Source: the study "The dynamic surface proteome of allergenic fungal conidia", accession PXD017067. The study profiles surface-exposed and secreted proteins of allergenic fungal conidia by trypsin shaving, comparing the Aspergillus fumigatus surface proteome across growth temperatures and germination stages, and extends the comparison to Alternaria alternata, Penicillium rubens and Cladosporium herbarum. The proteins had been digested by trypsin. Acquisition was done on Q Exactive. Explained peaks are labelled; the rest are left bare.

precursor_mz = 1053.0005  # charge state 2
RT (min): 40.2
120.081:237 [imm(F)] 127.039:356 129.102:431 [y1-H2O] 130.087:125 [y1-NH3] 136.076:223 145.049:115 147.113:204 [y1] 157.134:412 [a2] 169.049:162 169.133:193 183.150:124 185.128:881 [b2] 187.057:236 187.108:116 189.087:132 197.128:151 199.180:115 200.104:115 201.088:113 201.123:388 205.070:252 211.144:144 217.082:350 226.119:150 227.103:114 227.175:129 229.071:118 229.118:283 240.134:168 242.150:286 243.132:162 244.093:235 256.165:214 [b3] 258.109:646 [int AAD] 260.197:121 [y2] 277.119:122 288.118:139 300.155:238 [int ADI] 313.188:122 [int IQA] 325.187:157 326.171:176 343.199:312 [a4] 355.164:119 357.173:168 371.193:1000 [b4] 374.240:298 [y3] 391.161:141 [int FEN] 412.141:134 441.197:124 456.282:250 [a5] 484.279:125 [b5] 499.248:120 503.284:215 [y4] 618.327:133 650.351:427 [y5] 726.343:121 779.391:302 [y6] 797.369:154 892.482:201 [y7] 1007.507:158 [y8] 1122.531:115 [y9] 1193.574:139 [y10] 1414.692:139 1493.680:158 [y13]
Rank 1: LAADIQANDADDIEFENIK
Probability: 99%
Modifications: none
Chemical formula: C90H141N23O35
Calculated monoisotopic mass: 2103.9960 Da
Bond coverage: 15 of 18
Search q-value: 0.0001
Observed mass: 2103.986 Da
Order taken from the database: L1-A2, A7-D9